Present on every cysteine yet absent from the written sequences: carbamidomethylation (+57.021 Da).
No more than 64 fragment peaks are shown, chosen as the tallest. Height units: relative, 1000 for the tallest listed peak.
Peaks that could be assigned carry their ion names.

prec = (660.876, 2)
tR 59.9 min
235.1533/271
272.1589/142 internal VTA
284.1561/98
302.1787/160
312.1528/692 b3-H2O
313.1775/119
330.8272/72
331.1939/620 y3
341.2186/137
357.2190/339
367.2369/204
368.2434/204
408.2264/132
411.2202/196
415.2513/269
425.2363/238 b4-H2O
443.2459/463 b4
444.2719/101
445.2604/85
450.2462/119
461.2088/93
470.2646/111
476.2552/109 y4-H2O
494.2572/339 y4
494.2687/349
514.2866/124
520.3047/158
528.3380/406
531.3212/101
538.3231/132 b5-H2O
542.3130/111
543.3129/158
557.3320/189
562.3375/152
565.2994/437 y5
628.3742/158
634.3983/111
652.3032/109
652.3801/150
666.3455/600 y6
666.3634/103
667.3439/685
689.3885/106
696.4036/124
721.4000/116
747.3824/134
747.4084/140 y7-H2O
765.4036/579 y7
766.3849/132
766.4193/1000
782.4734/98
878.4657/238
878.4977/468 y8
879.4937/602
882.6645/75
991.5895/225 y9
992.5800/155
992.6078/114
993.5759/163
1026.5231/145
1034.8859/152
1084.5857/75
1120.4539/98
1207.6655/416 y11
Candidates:
- ISELLVTAYPSK [secure]
Modifications: none
Molecular formula: C61H101N13O19
Theoretical neutral mass: 1319.7337 Da
Share of listed intensity explained: 38%
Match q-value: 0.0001
Protein match: SusD family protein (SAMN05444388_11092, A0A1M5SQE6)
Order not shown by the fragments: S2-E3, P10-K12

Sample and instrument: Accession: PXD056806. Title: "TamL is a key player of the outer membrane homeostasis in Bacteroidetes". This sample is of Flavobacterium johnsoniae origin. Sample details: medium: CYE medium. The proteins had been digested by trypsin. Data were collected on timsTOF Pro.